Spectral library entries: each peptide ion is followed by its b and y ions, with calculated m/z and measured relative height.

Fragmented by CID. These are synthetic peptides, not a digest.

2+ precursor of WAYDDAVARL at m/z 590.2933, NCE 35
	m/z: 922.463, ab: 100, ann: y8
	m/z: 524.746, ab: 47, ann: b9++
	m/z: 759.400, ab: 36, ann: y7
	m/z: 359.240, ab: 30, ann: y3
	m/z: 258.124, ab: 27, ann: b2
	m/z: 458.309, ab: 22, ann: y4
	m/z: 644.373, ab: 21, ann: y6
	m/z: 529.346, ab: 19, ann: y5
	m/z: 993.500, ab: 12, ann: y9
	m/z: 421.187, ab: 11, ann: b3
	m/z: 288.203, ab: 10, ann: y2
	m/z: 536.214, ab: 9, ann: b4
	m/z: 821.346, ab: 8, ann: b7
	m/z: 651.241, ab: 7, ann: b5
	m/z: 461.735, ab: 5, ann: y8++
	m/z: 722.278, ab: 4, ann: b6
	m/z: 892.384, ab: 4, ann: b8
	m/z: 1048.485, ab: 3, ann: b9
	m/z: 497.254, ab: 1, ann: y9++
	m/z: 322.690, ab: 1, ann: y6++
	m/z: 265.176, ab: 1, ann: y5++
	m/z: 380.203, ab: 1, ann: y7++

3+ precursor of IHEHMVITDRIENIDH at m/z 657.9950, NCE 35
	m/z: 861.417, ab: 100, ann: y14++
	m/z: 908.954, ab: 93, ann: b15++
	m/z: 796.896, ab: 45, ann: y13++
	m/z: 251.150, ab: 19, ann: b2
	m/z: 728.367, ab: 18, ann: y12++
	m/z: 851.441, ab: 17, ann: b14++
	m/z: 794.899, ab: 14, ann: b13++
	m/z: 380.193, ab: 14, ann: b3
	m/z: 737.877, ab: 10, ann: b12++
	m/z: 747.361, ab: 8, ann: b6
	m/z: 860.445, ab: 7, ann: b7
	m/z: 448.733, ab: 6, ann: y7++
	m/z: 613.312, ab: 6, ann: y10++
	m/z: 271.104, ab: 5, ann: y2
	m/z: 498.231, ab: 5, ann: y4
	m/z: 616.814, ab: 5, ann: b10++
	m/z: 648.292, ab: 5, ann: b5
	m/z: 627.273, ab: 4, ann: y5
	m/z: 1076.519, ab: 4, ann: b9
	m/z: 517.252, ab: 4, ann: b4
	m/z: 740.357, ab: 4, ann: y6
	m/z: 556.770, ab: 4, ann: y9++
	m/z: 929.947, ab: 3, ann: y15++
	m/z: 896.458, ab: 2, ann: y7
	m/z: 1225.617, ab: 2, ann: y10
	m/z: 481.250, ab: 2, ann: b8++
	m/z: 1112.533, ab: 2, ann: y9
	m/z: 673.356, ab: 2, ann: b11++
	m/z: 506.246, ab: 2, ann: y8++
	m/z: 384.188, ab: 2, ann: y3
	m/z: 662.846, ab: 1, ann: y11++
	m/z: 1324.686, ab: 1, ann: y11
	m/z: 374.184, ab: 1, ann: b6++
	m/z: 430.726, ab: 1, ann: b7++
	m/z: 1011.485, ab: 1, ann: y8
	m/z: 961.492, ab: 1, ann: b8
	m/z: 538.763, ab: 1, ann: b9++
	m/z: 1455.726, ab: 1, ann: y12
	m/z: 324.650, ab: 1, ann: b5++
	m/z: 1345.704, ab: 1, ann: b11
	m/z: 314.140, ab: 1, ann: y5++
	m/z: 259.130, ab: 1, ann: b4++
	m/z: 1232.620, ab: 1, ann: b10
	m/z: 1474.747, ab: 1, ann: b12
	m/z: 1592.785, ab: 1, ann: y13

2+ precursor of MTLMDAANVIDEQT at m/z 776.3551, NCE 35
	m/z: 947.432, ab: 100, ann: b9
	m/z: 1060.517, ab: 87, ann: b10
	m/z: 605.278, ab: 81, ann: y5
	m/z: 734.321, ab: 69, ann: b7
	m/z: 818.389, ab: 44, ann: y7
	m/z: 492.194, ab: 33, ann: y4
	m/z: 848.364, ab: 28, ann: b8
	m/z: 704.346, ab: 26, ann: y6
	m/z: 960.463, ab: 24, ann: y9
	m/z: 663.284, ab: 23, ann: b6
	m/z: 592.247, ab: 17, ann: b5
	m/z: 889.426, ab: 15, ann: y8
	m/z: 1175.543, ab: 15, ann: b11
	m/z: 1075.490, ab: 14, ann: y10
	m/z: 1304.586, ab: 14, ann: b12
	m/z: 477.220, ab: 9, ann: b4
	m/z: 346.180, ab: 5, ann: b3
	m/z: 1206.531, ab: 4, ann: y11
	m/z: 248.124, ab: 4, ann: y2
	m/z: 377.167, ab: 3, ann: y3
	m/z: 1319.615, ab: 1, ann: y12
	m/z: 1432.645, ab: 1, ann: b13
	m/z: 233.095, ab: 1, ann: b2
	m/z: 1420.662, ab: 1, ann: y13

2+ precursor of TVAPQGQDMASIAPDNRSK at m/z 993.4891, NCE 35
	m/z: 857.912, ab: 100, ann: y16++
	m/z: 716.369, ab: 68, ann: y6
	m/z: 787.406, ab: 55, ann: y7
	m/z: 504.289, ab: 41, ann: y4
	m/z: 893.431, ab: 39, ann: y17++
	m/z: 1189.599, ab: 36, ann: y11
	m/z: 797.379, ab: 34, ann: b8
	m/z: 900.490, ab: 17, ann: y8
	m/z: 682.352, ab: 13, ann: b7
	m/z: 1058.559, ab: 11, ann: y10
	m/z: 1489.706, ab: 10, ann: y14
	m/z: 1304.626, ab: 10, ann: y12
	m/z: 928.419, ab: 9, ann: b9
	m/z: 1270.610, ab: 8, ann: b13
	m/z: 745.357, ab: 8, ann: y14++
	m/z: 999.456, ab: 7, ann: b10
	m/z: 1482.689, ab: 7, ann: b15
	m/z: 1714.818, ab: 5, ann: y16
	m/z: 920.436, ab: 4, ann: b18++
	m/z: 554.293, ab: 4, ann: b6
	m/z: 1199.573, ab: 4, ann: b12
	m/z: 1432.685, ab: 4, ann: y13
	m/z: 1086.488, ab: 3, ann: b11
	m/z: 595.303, ab: 3, ann: y11++
	m/z: 619.316, ab: 3, ann: y5
	m/z: 987.522, ab: 3, ann: y9
	m/z: 876.920, ab: 2, ann: b17++
	m/z: 497.272, ab: 2, ann: b5
	m/z: 1752.833, ab: 1, ann: b17
	m/z: 494.265, ab: 1, ann: y9++
	m/z: 1367.662, ab: 1, ann: b14
	m/z: 1596.732, ab: 1, ann: b16
	m/z: 1785.855, ab: 1, ann: y17
	m/z: 369.213, ab: 1, ann: b4

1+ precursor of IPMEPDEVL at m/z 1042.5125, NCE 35
	m/z: 929.428, ab: 100, ann: y8
	m/z: 911.418, ab: 79, ann: b8
	m/z: 572.293, ab: 29, ann: y5
	m/z: 812.349, ab: 20, ann: b7
	m/z: 683.307, ab: 16, ann: b6
	m/z: 471.227, ab: 15, ann: b4
	m/z: 342.185, ab: 8, ann: b3
	m/z: 701.335, ab: 8, ann: y6
	m/z: 832.376, ab: 1, ann: y7
	m/z: 568.280, ab: 1, ann: b5
	m/z: 475.240, ab: 1, ann: y4

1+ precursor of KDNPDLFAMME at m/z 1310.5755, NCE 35
	m/z: 1163.522, ab: 100, ann: b10
	m/z: 1032.482, ab: 77, ann: b9
	m/z: 901.441, ab: 39, ann: b8
	m/z: 830.404, ab: 35, ann: b7
	m/z: 570.252, ab: 22, ann: b5
	m/z: 953.411, ab: 18, ann: y8
	m/z: 683.336, ab: 14, ann: b6
	m/z: 1067.454, ab: 6, ann: y9
	m/z: 741.331, ab: 2, ann: y6
	m/z: 628.247, ab: 2, ann: y5
	m/z: 1182.481, ab: 1, ann: y10
	m/z: 455.225, ab: 1, ann: b4
	m/z: 856.358, ab: 1, ann: y7
	m/z: 481.179, ab: 1, ann: y4
	m/z: 410.141, ab: 1, ann: y3

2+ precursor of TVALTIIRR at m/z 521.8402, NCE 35
	m/z: 868.561, ab: 100, ann: b8
	m/z: 421.782, ab: 94, ann: y7++
	m/z: 175.119, ab: 68, ann: y1
	m/z: 272.160, ab: 60, ann: b3
	m/z: 201.123, ab: 57, ann: b2
	m/z: 658.436, ab: 43, ann: y5
	m/z: 386.264, ab: 32, ann: y6++
	m/z: 842.557, ab: 32, ann: y7
	m/z: 444.304, ab: 25, ann: y3
	m/z: 471.316, ab: 22, ann: y8++
	m/z: 557.388, ab: 20, ann: y4
	m/z: 329.722, ab: 16, ann: y5++
	m/z: 771.520, ab: 13, ann: y6
	m/z: 486.292, ab: 10, ann: b5
	m/z: 385.245, ab: 10, ann: b4
	m/z: 331.220, ab: 10, ann: y2
	m/z: 599.376, ab: 7, ann: b6
	m/z: 712.460, ab: 3, ann: b7
	m/z: 279.198, ab: 2, ann: y4++
	m/z: 434.784, ab: 1, ann: b8++
	m/z: 941.625, ab: 1, ann: y8

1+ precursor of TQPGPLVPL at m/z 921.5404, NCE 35
	m/z: 693.393, ab: 100, ann: b7
	m/z: 692.434, ab: 76, ann: y7
	m/z: 594.325, ab: 3, ann: b6
	m/z: 538.360, ab: 2, ann: y5
	m/z: 790.446, ab: 1, ann: b8
	m/z: 481.241, ab: 1, ann: b5
	m/z: 595.381, ab: 1, ann: y6
	m/z: 820.493, ab: 1, ann: y8
	m/z: 328.223, ab: 1, ann: y3
	m/z: 384.188, ab: 1, ann: b4
	m/z: 327.166, ab: 1, ann: b3
	m/z: 441.307, ab: 1, ann: y4

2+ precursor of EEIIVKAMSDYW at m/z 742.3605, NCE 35
	m/z: 914.502, ab: 100, ann: b8
	m/z: 900.392, ab: 96, ann: y7
	m/z: 570.219, ab: 78, ann: y4
	m/z: 1279.624, ab: 75, ann: b11
	m/z: 999.460, ab: 69, ann: y8
	m/z: 1112.544, ab: 50, ann: y9
	m/z: 640.316, ab: 37, ann: b11++
	m/z: 584.329, ab: 37, ann: b5
	m/z: 368.160, ab: 32, ann: y2
	m/z: 1116.561, ab: 31, ann: b10
	m/z: 772.297, ab: 26, ann: y6
	m/z: 372.177, ab: 22, ann: b3
	m/z: 701.260, ab: 22, ann: y5
	m/z: 485.261, ab: 21, ann: b4
	m/z: 712.424, ab: 18, ann: b6
	m/z: 783.461, ab: 17, ann: b7
	m/z: 1001.534, ab: 15, ann: b9
	m/z: 259.092, ab: 15, ann: b2
	m/z: 613.318, ab: 14, ann: y10++
	m/z: 1225.629, ab: 14, ann: y10
	m/z: 483.187, ab: 12, ann: y3
	m/z: 501.270, ab: 6, ann: b9++
	m/z: 392.234, ab: 1, ann: b7++
	m/z: 1354.671, ab: 1, ann: y11

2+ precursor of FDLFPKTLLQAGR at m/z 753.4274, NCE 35
	m/z: 983.600, ab: 100, ann: y9
	m/z: 622.380, ab: 47, ann: y11++
	m/z: 492.303, ab: 39, ann: y9++
	m/z: 376.187, ab: 15, ann: b3
	m/z: 565.838, ab: 15, ann: y10++
	m/z: 758.452, ab: 14, ann: y7
	m/z: 657.404, ab: 10, ann: y6
	m/z: 544.320, ab: 7, ann: y5
	m/z: 886.547, ab: 6, ann: y8
	m/z: 1130.668, ab: 5, ann: y10
	m/z: 263.103, ab: 4, ann: b2
	m/z: 431.236, ab: 3, ann: y4
	m/z: 679.893, ab: 3, ann: y12++
	m/z: 443.777, ab: 3, ann: y8++
	m/z: 523.255, ab: 2, ann: b4
	m/z: 303.178, ab: 2, ann: y3
	m/z: 849.451, ab: 1, ann: b7
	m/z: 962.535, ab: 1, ann: b8
	m/z: 1075.619, ab: 1, ann: b9
	m/z: 1243.752, ab: 1, ann: y11
	m/z: 1203.677, ab: 1, ann: b10
	m/z: 1331.736, ab: 1, ann: b12
	m/z: 232.140, ab: 1, ann: y2
	m/z: 620.308, ab: 1, ann: b5
	m/z: 1274.714, ab: 1, ann: b11
	m/z: 666.372, ab: 1, ann: b12++
	m/z: 637.861, ab: 1, ann: b11++
	m/z: 602.342, ab: 1, ann: b10++
	m/z: 538.313, ab: 1, ann: b9++
	m/z: 481.771, ab: 1, ann: b8++
	m/z: 1358.779, ab: 1, ann: y12
	m/z: 329.206, ab: 1, ann: y6++
	m/z: 425.229, ab: 1, ann: b7++

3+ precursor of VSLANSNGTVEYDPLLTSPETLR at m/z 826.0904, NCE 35
	m/z: 816.928, ab: 100, ann: y14++
	m/z: 1350.617, ab: 56, ann: b13
	m/z: 803.426, ab: 49, ann: y7
	m/z: 615.346, ab: 48, ann: y5
	m/z: 943.484, ab: 31, ann: b10
	m/z: 702.378, ab: 29, ann: y6
	m/z: 1126.647, ab: 26, ann: y10
	m/z: 563.827, ab: 23, ann: y10++
	m/z: 1072.527, ab: 19, ann: b11
	m/z: 1053.521, ab: 18, ann: y19++
	m/z: 916.510, ab: 16, ann: y8
	m/z: 371.229, ab: 14, ann: b4
	m/z: 743.368, ab: 14, ann: b8
	m/z: 1145.582, ab: 13, ann: y21++
	m/z: 767.393, ab: 12, ann: y13++
	m/z: 895.962, ab: 12, ann: y16++
	m/z: 485.272, ab: 11, ann: b5
	m/z: 996.500, ab: 10, ann: y18++
	m/z: 572.304, ab: 9, ann: b6
	m/z: 844.416, ab: 9, ann: b9
	m/z: 1241.674, ab: 8, ann: y11
	m/z: 1235.590, ab: 8, ann: b12
	m/z: 686.347, ab: 8, ann: b7
	m/z: 621.340, ab: 6, ann: y11++
	m/z: 1560.754, ab: 6, ann: b15
	m/z: 1029.594, ab: 6, ann: y9
	m/z: 867.451, ab: 6, ann: y15++
	m/z: 518.293, ab: 3, ann: y4
	m/z: 389.251, ab: 3, ann: y3
	m/z: 300.192, ab: 2, ann: b3
	m/z: 515.301, ab: 2, ann: y9++
	m/z: 351.693, ab: 2, ann: y6++
	m/z: 1447.670, ab: 2, ann: b14
	m/z: 288.203, ab: 2, ann: y2
	m/z: 308.177, ab: 1, ann: y5++
	m/z: 1404.737, ab: 1, ann: y12
	m/z: 402.217, ab: 1, ann: y7++
	m/z: 1632.848, ab: 1, ann: y14
	m/z: 1774.886, ab: 1, ann: b17
	m/z: 1673.838, ab: 1, ann: b16
	m/z: 1533.780, ab: 1, ann: y13